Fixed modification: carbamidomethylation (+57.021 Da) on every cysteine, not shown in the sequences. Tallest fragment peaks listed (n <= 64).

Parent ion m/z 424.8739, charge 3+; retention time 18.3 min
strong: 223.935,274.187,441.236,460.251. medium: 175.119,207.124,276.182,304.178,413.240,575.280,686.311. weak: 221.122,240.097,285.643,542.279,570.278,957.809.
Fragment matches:
y1 +R 175.119
y2 +V 274.187
y4 +GE 460.251
y5 +D 575.280
b2 +RF 304.178
b3 +H 441.236
b3(2+) 221.122
b4 +E 570.278
b4(2+) 285.643
y6-NH3 686.311
a2 276.182
a3 413.240
Hits: {"RFHEQDGEVR": "confident"}
Monoisotopic mass: 1271.6007 Da
Error: -0.6 ppm
Bonds covered: 7 of 9
Organism: Cajanus cajan

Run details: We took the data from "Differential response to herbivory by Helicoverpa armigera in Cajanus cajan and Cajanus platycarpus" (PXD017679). Taxon: Cajanus cajan. Sample details: material: leaf. The protein sample was treated with trypsin for digestion. MS instrument: Q Exactive HF.